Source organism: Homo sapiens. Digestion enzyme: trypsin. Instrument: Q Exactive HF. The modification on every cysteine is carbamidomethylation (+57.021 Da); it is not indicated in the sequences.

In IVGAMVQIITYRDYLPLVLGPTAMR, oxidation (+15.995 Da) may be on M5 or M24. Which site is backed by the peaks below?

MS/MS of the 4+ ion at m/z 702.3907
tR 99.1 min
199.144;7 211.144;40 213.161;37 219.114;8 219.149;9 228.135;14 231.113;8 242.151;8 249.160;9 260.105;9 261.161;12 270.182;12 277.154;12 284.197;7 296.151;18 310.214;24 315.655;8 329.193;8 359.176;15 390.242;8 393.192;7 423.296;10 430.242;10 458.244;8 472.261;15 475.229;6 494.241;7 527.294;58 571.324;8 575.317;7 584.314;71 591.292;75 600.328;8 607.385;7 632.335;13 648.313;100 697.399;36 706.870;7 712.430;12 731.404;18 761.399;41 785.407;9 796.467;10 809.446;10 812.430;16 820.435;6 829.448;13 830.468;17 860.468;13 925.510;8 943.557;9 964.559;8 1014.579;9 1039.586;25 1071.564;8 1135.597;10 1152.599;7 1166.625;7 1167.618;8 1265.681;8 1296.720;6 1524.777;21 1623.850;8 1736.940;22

y5 at 591.292, y6 at 648.313 and y7 at 761.399 can be matched with the modification on M24, but not with it on M5. The position is M24, as in IVGAMVQIITYRDYLPLVLGPTAM[+15.9949]R.

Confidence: 0.99
Interpreted peaks: internal-LP at 211.144, b2 at 213.161, internal-VQ at 228.135, internal-QI at 242.151, internal-YL-CO at 249.160, internal-GAM at 260.105, b3 at 270.182, internal-YL at 277.154, y5²⁺ at 296.151, internal-PLV at 310.214, y6-H2O²⁺ at 315.655, y3-CH4SO at 329.193, internal-MVQ at 359.176, y3 at 393.192, internal-LPLV at 423.296, y4-CH4SO at 430.242, b5 at 472.261, y4 at 494.241, y10-NH3²⁺ at 527.294, b6 at 571.324, y6-CH4SO at 584.314, y5 at 591.292, y6 at 648.313, y7-CH4SO at 697.399, y13²⁺ at 731.404, y7 at 761.399, y8-CH4SO at 796.467, y14²⁺ at 809.446, b14²⁺ at 812.430, y8 at 860.468, b18-H2O²⁺ at 1014.579, b14 at 1623.850, b15 at 1736.940